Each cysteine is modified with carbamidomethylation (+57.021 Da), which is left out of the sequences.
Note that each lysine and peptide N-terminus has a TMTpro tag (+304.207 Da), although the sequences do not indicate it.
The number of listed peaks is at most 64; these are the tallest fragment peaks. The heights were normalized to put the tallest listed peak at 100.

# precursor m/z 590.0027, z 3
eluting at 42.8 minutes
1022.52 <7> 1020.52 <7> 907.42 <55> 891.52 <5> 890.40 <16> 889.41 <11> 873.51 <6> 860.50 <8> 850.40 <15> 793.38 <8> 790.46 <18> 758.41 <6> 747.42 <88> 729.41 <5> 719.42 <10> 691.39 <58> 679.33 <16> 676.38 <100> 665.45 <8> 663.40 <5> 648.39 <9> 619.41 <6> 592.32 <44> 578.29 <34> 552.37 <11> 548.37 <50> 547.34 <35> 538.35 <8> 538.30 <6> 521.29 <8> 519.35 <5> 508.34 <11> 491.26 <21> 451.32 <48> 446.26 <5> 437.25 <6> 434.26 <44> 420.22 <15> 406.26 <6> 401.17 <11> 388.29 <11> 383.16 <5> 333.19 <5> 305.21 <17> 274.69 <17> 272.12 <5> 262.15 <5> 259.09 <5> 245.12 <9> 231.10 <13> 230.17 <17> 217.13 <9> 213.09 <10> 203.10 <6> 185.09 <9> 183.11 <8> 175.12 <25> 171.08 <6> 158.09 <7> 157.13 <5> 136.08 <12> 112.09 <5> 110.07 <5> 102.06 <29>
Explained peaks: 102.06 Imm-E; 274.69 y2 2+; 305.21 whole tag; 451.32 y1; 521.29 b2; 548.37 y2; 592.32 b3; 619.41 y3; 663.40 a4; 691.39 b4; 790.46 b5; 891.52 b6
Candidate peptides:
  SEAVVTEEAPK (98%)
Mods: only the fixed ones
Molecular formula: C65[13C]14H132N14[15N]4O26
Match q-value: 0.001
Stretches of unproven order: S1-E2
Likely interfering peptide: EIEAIGGNTSASASR [z=3] - 175.12 y1; 262.15 y2; 333.19 y3; 420.22 y4; 491.26 y5; 547.34 b2; 578.29 y6; 676.38 b3; 679.33 y7; 747.42 b4; 793.38 y8; 850.40 y9; 860.50 b5; 907.42 y10

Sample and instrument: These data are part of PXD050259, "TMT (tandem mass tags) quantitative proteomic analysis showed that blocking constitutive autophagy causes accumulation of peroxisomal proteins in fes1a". The sample was sourced from Arabidopsis thaliana. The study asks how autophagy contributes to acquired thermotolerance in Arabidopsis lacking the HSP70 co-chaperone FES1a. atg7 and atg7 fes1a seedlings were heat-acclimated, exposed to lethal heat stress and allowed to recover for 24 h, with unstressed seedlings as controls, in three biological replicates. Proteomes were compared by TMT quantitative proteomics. The sample: material: seedlings; medium: MS solid medium. The proteins had been digested by trypsin. Instrument used: Q Exactive HF. Fragmentation used: HCD.